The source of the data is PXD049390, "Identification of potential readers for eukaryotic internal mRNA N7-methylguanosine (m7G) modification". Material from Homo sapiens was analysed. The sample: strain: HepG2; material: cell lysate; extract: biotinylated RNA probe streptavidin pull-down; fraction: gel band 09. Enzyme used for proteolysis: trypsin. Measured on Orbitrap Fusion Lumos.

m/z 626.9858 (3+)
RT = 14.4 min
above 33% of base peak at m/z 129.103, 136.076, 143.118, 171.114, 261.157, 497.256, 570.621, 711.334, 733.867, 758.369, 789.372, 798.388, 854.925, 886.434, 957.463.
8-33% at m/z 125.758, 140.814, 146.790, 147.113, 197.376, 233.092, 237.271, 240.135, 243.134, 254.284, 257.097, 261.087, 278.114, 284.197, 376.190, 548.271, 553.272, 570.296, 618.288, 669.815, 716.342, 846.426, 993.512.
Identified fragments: 147.113 is y1, 261.157 is y3, 548.271 is y6, 711.334 is y7, 993.512 is y10, 497.256 is y10^2, 669.815 is y13^2, 733.867 is y14^2, 798.388 is y15^2, 854.925 is y16^2, 171.114 is b2, 284.197 is b3, 129.103 is y1-18, 789.372 is y15-18^2, 143.118 is a2, 243.134 is internal-LE, 136.076 is imm Y
Likeliest peptide: AVLEKTDEPGKYTADGGK
Posterior probability: 99%
Other candidates: none found
Modified residues: none
Formula: C81H131N21O30
Calculated monoisotopic mass: 1877.9371 Da
Precursor mass error: -0.8 ppm
Backbone bonds with an ion: 9 of 17
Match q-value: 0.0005
Taxon: Homo sapiens
Stretches of unproven order: A1-V2, T6-E8, P9-K11, T13-D15